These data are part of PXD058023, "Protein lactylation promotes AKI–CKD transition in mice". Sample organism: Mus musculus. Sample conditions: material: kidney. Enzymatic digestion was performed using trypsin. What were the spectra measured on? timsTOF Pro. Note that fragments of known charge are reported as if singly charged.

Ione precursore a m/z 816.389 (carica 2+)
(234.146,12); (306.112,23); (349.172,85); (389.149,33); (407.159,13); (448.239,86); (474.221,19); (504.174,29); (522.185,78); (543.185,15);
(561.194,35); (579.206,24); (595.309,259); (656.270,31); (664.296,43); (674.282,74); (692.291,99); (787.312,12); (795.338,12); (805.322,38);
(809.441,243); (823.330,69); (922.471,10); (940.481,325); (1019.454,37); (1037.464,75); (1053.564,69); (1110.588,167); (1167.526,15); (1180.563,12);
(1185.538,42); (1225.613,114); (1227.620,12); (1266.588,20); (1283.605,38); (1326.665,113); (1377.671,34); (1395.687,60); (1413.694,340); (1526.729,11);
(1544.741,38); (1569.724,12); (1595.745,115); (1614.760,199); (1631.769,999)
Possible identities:
1. SMSTDGLMK(hib)FVDSK, 0.90
Chemical formula: C69H114N16O25S2
Matched intensity: 87%
Backbone bonds with an ion: 12 of 13
Protein's organism: Mus musculus
Precursor neutral mass: 1630.763 Da
Residues the ladder does not order: S13-K14
Peak annotations:
* 1631.769 = precursor
* 1413.694 = y12
* 940.481 = y7
* 595.309 = y5
* 809.441 = y6
* 1110.588 = y9
* 1225.613 = y10
* 1326.665 = y11
* 692.291 = b7
* 448.239 = y4
* 349.172 = y3
* 522.185 = b5
* 1037.464 = b9
* 674.282 = b7-H2O
* 1053.564 = y8
* 823.330 = b8
* 1395.687 = y12-H2O
* 664.296 = a7
* 805.322 = b8-H2O
* 1283.605 = b11
* 1544.741 = y13
* 1019.454 = b9-H2O
* 561.194 = b6-H2O
* 389.149 = b4-H2O
* 504.174 = b5-H2O
* 579.206 = b6
* 306.112 = b3
* 407.159 = b4
* 795.338 = a8
* 234.146 = y2
* 1526.729 = y13-H2O
* 922.471 = y7-H2O